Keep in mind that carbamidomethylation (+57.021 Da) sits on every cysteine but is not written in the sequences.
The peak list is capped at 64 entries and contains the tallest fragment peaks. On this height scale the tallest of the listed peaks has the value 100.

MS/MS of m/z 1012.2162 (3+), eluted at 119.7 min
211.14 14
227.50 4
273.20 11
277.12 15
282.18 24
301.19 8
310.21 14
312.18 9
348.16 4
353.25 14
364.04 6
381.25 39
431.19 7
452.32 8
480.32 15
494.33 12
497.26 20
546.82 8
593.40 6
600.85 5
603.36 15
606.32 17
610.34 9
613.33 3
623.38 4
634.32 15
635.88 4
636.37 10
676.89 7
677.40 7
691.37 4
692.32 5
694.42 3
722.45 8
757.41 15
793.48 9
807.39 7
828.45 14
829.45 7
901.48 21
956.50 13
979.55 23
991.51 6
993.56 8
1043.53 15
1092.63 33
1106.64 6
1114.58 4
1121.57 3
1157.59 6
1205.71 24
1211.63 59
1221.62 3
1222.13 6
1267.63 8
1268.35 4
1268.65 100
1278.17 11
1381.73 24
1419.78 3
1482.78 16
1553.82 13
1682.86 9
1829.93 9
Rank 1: VPLAVLEAGELLFEATLGPASQAFLGQHR
Probability: 98%
Not ruled out: -
Modifications: none; Elemental formula: C139H220N36O40; Monoisotopic mass: 3033.6288 Da; Precursor mass error: -0.7 ppm; Bond coverage: 24 of 28; Source protein: Non-ribosomal peptide synthase/polyketide synthase (MXAN_4299, Q1D4E9); Location: 2050-2078; Protein's organism: Myxococcus xanthus; Residues whose order the peaks leave open: V1-P2, G9-E10, G26-Q27, H28-R29
What each peak is: int PL at 211.14 | int FE at 277.12 | int PLA at 282.18 | b3 at 310.21 | y2 at 312.18 | int FEA at 348.16 | a4 at 353.25 | b4 at 381.25 | a5 at 452.32 | b5 at 480.32 | int PLAVL at 494.33 | y4 at 497.26 | b6 at 593.40 | y11^2 at 606.32 | y5 at 610.34 | int PLAVLE at 623.38 | y13^2 at 691.37 | b7 at 722.45 | y6 at 757.41 | b8 at 793.48 | y7 at 828.45 | y8 at 956.50 | b10 at 979.55 | y9 at 1043.53 | b11 at 1092.63 | y10 at 1114.58 | y21^2 at 1121.57 | b12 at 1205.71 | y11 at 1211.63 | y23^2 at 1221.62 | y23^2 M+1 at 1222.13 | y12 at 1268.65 | y24^2 at 1278.17 | y13 at 1381.73 | y27^2 at 1419.78 | y14 at 1482.78 | y15 at 1553.82 | y16 at 1682.86 | y17 at 1829.93

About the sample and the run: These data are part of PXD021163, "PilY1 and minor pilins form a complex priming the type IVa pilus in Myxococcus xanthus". The origin of the sample is Myxococcus xanthus DK 1622. Sample conditions: strain: DK1622 derivative. The enzyme used for digestion was trypsin. Tandem mass spectra were obtained on Q Exactive.